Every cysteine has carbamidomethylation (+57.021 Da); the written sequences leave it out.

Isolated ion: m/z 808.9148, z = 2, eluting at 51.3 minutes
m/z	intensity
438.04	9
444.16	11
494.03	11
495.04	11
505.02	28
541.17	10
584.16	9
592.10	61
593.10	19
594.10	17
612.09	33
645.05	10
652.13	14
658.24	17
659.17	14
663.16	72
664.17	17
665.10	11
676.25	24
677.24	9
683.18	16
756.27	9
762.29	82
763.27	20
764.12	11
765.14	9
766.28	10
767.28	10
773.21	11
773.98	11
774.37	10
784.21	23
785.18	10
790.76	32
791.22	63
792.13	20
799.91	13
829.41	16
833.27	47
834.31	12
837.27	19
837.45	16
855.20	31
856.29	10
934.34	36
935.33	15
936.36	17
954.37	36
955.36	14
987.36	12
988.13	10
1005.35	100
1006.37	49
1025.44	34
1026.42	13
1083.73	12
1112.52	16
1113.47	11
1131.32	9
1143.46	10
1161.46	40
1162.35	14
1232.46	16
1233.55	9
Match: ELAAAGVATAVASDNTR
Confidence: 0.99
Mods: none
Formula: C66H113N21O26
Mass error: -0.9 ppm
Explained intensity: 71%
Bonds covered: 9 of 16
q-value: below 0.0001
Precursor neutral mass: 1615.815 Da
Residues the ladder does not order: E1-A4, G6-V7, D14-R17
Ion assignments:
505.02 y4
592.10 y5
663.16 y6
762.29 y7
833.27 y8
934.34 y9
1005.35 y10
1161.46 y12
1232.46 y13
612.09 b7
683.18 b8
784.21 b9
855.20 b10
954.37 b11
1025.44 b12
1112.52 b13
987.36 y10-H2O
1143.46 y12-H2O
438.04 b5-H2O
495.04 b6-H2O
766.28 b9-H2O
837.27 b10-H2O
936.36 b11-H2O
584.16 a7
799.91 precursor-H2O(2+)
593.10 y5 iso1
664.17 y6 iso1
763.27 y7 iso1
785.18 b9 iso1
834.31 y8 iso1
856.29 b10 iso1
935.33 y9 iso1
955.36 b11 iso1
1006.37 y10 iso1
1026.42 b12 iso1
1113.47 b13 iso1
1162.35 y12 iso1
1233.55 y13 iso1

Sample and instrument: Species of origin: Rhizobium cf. leguminosarum. Sample details: material: whole cell lysate; treatment: sulfoquinovose. Protein cleavage by trypsin. Setup: LTQ Orbitrap Elite, CID. Low-resolution MS/MS; allow 0.5 m/z on fragment masses.